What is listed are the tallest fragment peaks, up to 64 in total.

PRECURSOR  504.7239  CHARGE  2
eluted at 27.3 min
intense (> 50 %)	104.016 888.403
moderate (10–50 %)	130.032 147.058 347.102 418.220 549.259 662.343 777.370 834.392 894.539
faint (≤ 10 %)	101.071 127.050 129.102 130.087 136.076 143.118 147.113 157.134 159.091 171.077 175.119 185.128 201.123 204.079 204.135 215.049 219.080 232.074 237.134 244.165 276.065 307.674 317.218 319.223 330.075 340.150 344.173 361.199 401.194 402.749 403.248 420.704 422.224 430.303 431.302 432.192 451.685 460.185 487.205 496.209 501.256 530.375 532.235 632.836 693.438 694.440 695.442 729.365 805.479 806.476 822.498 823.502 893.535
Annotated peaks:
- y1, 175.119
- y2, 361.199
- y3, 418.220
- y4, 549.259
- y5, 662.343
- y6, 777.370
- y7, 834.392
- b2, 232.074
- b3, 347.102
- b4, 460.185
- y2-NH3, 344.173
- y3-NH3, 401.194
- y4-NH3, 532.235
- a1, 147.058
- a2, 204.079
- a4, 432.192
- precursor-NH3^2, 496.209
- immonium W, 159.091
Best hit: C(pam)GDIMGWR
Confidence: 90%
Calculated monoisotopic mass: 1007.4317 Da | Precursor error: +1.5 ppm | Backbone bonds with an ion: 7 of 7 | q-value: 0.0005

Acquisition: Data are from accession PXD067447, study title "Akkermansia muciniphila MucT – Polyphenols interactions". This sample is of Akkermansia muciniphila ATCC BAA-835 origin. Recorded for this sample: strain: MucT (ATCC BAA-835); material: cells; medium: basal medium; treatment: vehicle control; time: 12 h. The enzyme used for digestion was trypsin. The peptide ions were fragmented by HCD; the mass spectrometer was Orbitrap Exploris 480.